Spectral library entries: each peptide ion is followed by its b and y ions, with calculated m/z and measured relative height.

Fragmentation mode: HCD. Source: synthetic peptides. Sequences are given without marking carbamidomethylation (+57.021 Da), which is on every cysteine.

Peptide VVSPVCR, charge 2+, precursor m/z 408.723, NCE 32
- 618.303, 100.0 y5
- 531.271, 31.0 y4
- 199.144, 20.0 b2
- 266.139, 20.0 y4²⁺
- 717.371, 12.0 y6
- 434.218, 11.0 y3
- 175.119, 7.0 y1
- 335.150, 6.0 y2
- 309.655, 4.0 y5²⁺
- 286.176, 2.0 b3

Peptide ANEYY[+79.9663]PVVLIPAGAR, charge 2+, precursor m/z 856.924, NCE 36
- 992.625, 100.0 y10
- 471.267, 55.0 y5
- 697.436, 20.0 y7
- 315.130, 19.0 b3
- 796.504, 17.0 y8
- 186.087, 16.0 b2
- 175.119, 11.0 y1
- 584.352, 10.0 y6
- 1235.655, 10.0 y11
- 895.572, 5.0 y9
- 303.178, 2.0 y3
- 478.193, 2.0 b4
- 721.223, 2.0 b5
- 1398.718, 2.0 y12

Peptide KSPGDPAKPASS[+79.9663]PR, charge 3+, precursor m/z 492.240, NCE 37
- 347.650, 100.0 y6²⁺
- 175.119, 76.9 y1
- 485.235, 69.2 b5
- 694.292, 53.8 y6
- 216.134, 46.2 b2
- 653.325, 38.5 b7
- 272.172, 30.8 y2
- 157.097, 23.1 b3²⁺
- 495.742, 23.1 y9²⁺
- 291.648, 7.7 b6²⁺

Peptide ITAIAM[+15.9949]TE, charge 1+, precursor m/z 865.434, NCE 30
- 286.176, 100.0 b3
- 396.144, 68.4 y3
- 249.108, 43.8 y2
- 399.260, 42.1 b4
- 467.181, 42.1 y4
- 470.297, 42.1 b5
- 215.139, 22.8 b2
- 617.333, 14.0 b6
- 651.302, 12.3 y6
- 718.380, 12.3 b7

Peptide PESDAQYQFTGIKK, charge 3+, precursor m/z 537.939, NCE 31
- 693.429, 100.0 y6
- 546.361, 68.0 y5
- 500.199, 55.0 b5
- 147.113, 50.0 y1
- 445.313, 35.0 y4
- 227.103, 32.0 b2
- 275.208, 32.0 y2
- 821.488, 31.0 y7
- 429.162, 21.0 b4
- 791.321, 19.0 b7
- 628.257, 17.0 b6
- 347.218, 16.0 y6²⁺
- 984.551, 13.0 y8
- 411.248, 11.0 y7²⁺
- 492.779, 9.0 y8²⁺
- 314.135, 8.0 b3
- 273.684, 7.0 y5²⁺

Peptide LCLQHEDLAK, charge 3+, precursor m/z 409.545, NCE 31
- 712.362, 100.0 y6
- 147.113, 89.0 y1
- 274.122, 52.0 b2
- 557.271, 50.0 y9²⁺
- 218.150, 47.0 y2
- 331.234, 37.0 y3
- 575.304, 37.0 y5
- 356.685, 34.0 y6²⁺
- 446.261, 28.0 y4
- 840.421, 24.0 y7
- 896.393, 24.0 b7
- 477.256, 20.0 y8²⁺
- 448.700, 9.0 b7²⁺
- 953.505, 6.0 y8
- 420.714, 4.0 y7²⁺
- 540.761, 4.0 b9²⁺

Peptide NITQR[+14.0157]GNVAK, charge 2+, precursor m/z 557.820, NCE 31
- 887.506, 100.0 y8
- 968.527, 83.0 b9
- 897.490, 56.0 b8
- 147.113, 50.0 y1
- 218.150, 49.0 y2
- 444.257, 39.0 y8²⁺
- 228.134, 35.0 b2
- 798.422, 35.0 b7
- 449.249, 23.0 b8²⁺
- 399.714, 21.0 b7²⁺
- 500.799, 15.0 y9²⁺
- 786.458, 12.0 y7
- 317.218, 6.0 y3
- 329.182, 6.0 b3
- 488.283, 6.0 y5
- 484.767, 5.0 b9²⁺
- 627.357, 5.0 b5
- 658.399, 5.0 y6
- 684.379, 3.0 b6

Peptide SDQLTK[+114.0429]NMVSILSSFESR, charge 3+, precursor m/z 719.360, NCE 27
- 712.326, 100.0 y6
- 825.410, 67.0 y7
- 1025.526, 57.0 y9
- 625.294, 31.0 y5
- 538.262, 15.0 y4
- 938.494, 15.0 y8
- 331.125, 14.0 b3
- 1032.478, 14.0 b8
- 444.209, 9.0 b4
- 609.793, 9.0 b10²⁺
- 856.935, 9.0 y14²⁺
- 516.743, 8.0 b8²⁺
- 1218.578, 8.0 b10
- 1124.595, 7.0 y10
- 1131.546, 7.0 b9
- 262.151, 6.0 y2
- 545.257, 6.0 b5
- 391.194, 5.0 y3
- 666.335, 5.0 b11²⁺
- 787.394, 5.0 b6
- 901.437, 5.0 b7
- 1331.662, 5.0 b11
- 413.209, 4.0 y7²⁺
- 566.277, 4.0 b9²⁺
- 203.066, 3.0 b2
- 913.477, 3.0 y15²⁺
- 175.119, 2.0 y1
- 628.321, 2.0 y11²⁺
- 722.877, 2.0 b12²⁺
- 513.267, 1.0 y9²⁺
- 766.393, 1.0 b13²⁺

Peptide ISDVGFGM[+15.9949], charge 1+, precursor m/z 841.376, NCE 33
- 223.075, 100.0 y2
- 166.053, 41.0 y1
- 316.150, 37.0 b3
- 370.143, 35.0 y3
- 427.165, 27.0 y4
- 526.233, 14.0 y5
- 472.240, 9.0 b5
- 619.309, 7.0 b6
- 201.123, 6.0 b2
- 415.219, 4.0 b4
- 676.330, 4.0 b7

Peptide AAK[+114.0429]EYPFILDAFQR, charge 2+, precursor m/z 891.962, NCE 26
- 1106.599, 100.0 y9
- 677.325, 53.0 b5
- 385.219, 38.0 b3
- 1269.663, 33.0 y10
- 514.262, 27.0 b4
- 820.925, 21.0 y12²⁺
- 1398.705, 21.0 y11
- 749.394, 20.0 y6
- 521.283, 13.0 y4
- 636.310, 13.0 y5
- 1034.531, 9.0 b8
- 862.478, 7.0 y7
- 450.246, 5.0 y3
- 1009.547, 5.0 y8
- 175.119, 4.0 y1
- 856.444, 4.0 y13²⁺
- 1147.615, 4.0 b9
- 303.178, 3.0 y2
- 635.335, 3.0 y10²⁺
- 921.446, 3.0 b7
- 774.378, 2.0 b6
- 1262.642, 2.0 b10
- 1333.679, 1.0 b11